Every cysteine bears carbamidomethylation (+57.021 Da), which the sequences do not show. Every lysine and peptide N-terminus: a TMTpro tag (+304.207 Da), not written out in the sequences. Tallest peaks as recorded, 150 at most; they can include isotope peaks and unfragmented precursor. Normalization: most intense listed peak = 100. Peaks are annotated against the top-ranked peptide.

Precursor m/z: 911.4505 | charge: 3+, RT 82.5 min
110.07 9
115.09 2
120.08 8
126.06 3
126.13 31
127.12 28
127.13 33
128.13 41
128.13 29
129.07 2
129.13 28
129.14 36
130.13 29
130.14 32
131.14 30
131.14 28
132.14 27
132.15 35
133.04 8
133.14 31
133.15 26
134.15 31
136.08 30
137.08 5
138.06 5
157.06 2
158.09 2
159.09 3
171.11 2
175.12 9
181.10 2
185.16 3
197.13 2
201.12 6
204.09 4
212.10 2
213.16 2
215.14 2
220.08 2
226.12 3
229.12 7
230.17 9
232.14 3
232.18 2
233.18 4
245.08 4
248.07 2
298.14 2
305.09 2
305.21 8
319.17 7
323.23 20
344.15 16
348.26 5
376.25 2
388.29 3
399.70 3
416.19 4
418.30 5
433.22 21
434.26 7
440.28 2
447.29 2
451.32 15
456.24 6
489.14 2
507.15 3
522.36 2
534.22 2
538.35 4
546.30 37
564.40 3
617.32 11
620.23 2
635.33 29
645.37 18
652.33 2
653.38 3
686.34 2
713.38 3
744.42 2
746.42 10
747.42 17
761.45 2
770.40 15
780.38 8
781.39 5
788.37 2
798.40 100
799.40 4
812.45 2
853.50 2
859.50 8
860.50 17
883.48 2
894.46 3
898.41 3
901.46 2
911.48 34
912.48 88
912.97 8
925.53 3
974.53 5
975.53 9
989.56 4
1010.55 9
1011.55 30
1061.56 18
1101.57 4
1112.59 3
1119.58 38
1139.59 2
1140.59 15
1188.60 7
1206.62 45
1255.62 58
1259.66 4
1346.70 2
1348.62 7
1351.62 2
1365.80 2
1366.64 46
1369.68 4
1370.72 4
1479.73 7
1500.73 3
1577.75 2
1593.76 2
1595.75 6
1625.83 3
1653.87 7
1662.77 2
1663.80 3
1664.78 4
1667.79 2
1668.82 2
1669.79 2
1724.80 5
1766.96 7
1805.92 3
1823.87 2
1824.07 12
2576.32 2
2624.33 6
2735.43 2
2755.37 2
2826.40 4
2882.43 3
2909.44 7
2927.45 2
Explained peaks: 175.12 is y1 | 232.14 is y2 | 319.17 is y3 | 433.22 is y4 | 546.30 is y5 | 645.37 is y6 | 746.42 is y7 | 859.50 is y8 | 974.53 is y9 | 1061.56 is y10 | 1593.76 is y15 | 434.26 is b1 | 635.33 is b3 | 798.40 is b4 | 1010.55 is b6 | 1139.59 is b7 | 158.09 is y1-NH3 | 416.19 is y4-NH3 | 1348.62 is y13-NH3 | 788.37 is y15-H2O^2 | 617.32 is b3-H2O | 780.38 is b4-H2O | 894.46 is b5-NH3 | 770.40 is a4 | 305.09 is internal CSG | 344.15 is internal VED | 133.04 is immonium C(cam) | 136.08 is immonium Y | 305.21 is tag ion | 126.13 is reporter ion | 127.12 is reporter ion | 127.13 is reporter ion | 128.13 is reporter ion | 128.13 is reporter ion | 129.13 is reporter ion | 129.14 is reporter ion | 130.13 is reporter ion | 130.14 is reporter ion | 131.14 is reporter ion | 131.14 is reporter ion | 132.14 is reporter ion | 132.15 is reporter ion | 133.14 is reporter ion | 133.15 is reporter ion | 134.15 is reporter ion | 137.08 is immonium Y isotope | 781.39 is b4-H2O isotope | 799.40 is b4 isotope
Rank 1: ENSYIVEDICSGSDLTVINSGR, 99%
Modifications: only the fixed ones | Chemical formula: C108[13C]7H187N29[15N]2O43S | Precursor error: +0.1 ppm | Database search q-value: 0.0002 | Protein match: Phospholipid phosphatase-related protein type 4 (Plppr4, G3V864) | Location: 225-246 | Measured neutral mass: 2731.330 Da | Order taken from the database: N2-S3, I5-V6, D8-G12

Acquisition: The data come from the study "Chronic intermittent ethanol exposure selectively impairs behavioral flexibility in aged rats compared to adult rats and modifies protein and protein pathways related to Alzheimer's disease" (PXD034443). The sample is from Rattus norvegicus. Digestion was done with trypsin. Data were collected on Q Exactive HF.